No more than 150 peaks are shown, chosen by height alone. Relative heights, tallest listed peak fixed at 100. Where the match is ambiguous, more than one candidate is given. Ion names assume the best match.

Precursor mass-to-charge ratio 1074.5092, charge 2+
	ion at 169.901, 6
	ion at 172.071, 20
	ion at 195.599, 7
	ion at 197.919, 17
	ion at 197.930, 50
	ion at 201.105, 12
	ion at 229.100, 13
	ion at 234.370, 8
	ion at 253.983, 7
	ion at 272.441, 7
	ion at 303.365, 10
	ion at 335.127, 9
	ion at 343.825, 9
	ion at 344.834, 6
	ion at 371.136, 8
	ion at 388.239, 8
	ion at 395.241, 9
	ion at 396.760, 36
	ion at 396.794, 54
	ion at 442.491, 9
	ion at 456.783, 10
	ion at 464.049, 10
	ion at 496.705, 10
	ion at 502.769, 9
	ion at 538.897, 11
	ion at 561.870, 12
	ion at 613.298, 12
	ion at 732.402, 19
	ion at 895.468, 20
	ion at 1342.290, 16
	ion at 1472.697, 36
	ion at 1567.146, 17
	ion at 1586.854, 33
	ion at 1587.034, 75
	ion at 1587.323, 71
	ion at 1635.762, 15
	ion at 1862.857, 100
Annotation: 732.402 y(6), 895.468 y(7) +Y, 1472.697 y(12), 1635.762 y(13) +Y, 172.071 b(2) +NG
What it could be:
#1 NGIPMYYDDLAYPYPSIR	probable
Chemical formula: C100H142N22O29S
Explained intensity: 14%
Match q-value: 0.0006
From protein: Cytochrome-c oxidase (G4VS06)
Residues: 52-69
Organism: Schistosoma mansoni
Precursor neutral mass: 2147.004 Da
Order not fixed by the main ion series: N1-G2, I3-M5, Y7-A11, P13-R18

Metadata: The sample derives from Schistosoma mansoni. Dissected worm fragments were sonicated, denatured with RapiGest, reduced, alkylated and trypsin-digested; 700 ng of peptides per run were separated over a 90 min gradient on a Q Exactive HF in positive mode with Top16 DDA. Sample conditions: material: esophageal fragment of adult worm; time: adult, 45 days after mouse infection. Digestion was done with trypsin. Instrument for these spectra: Q Exactive HF.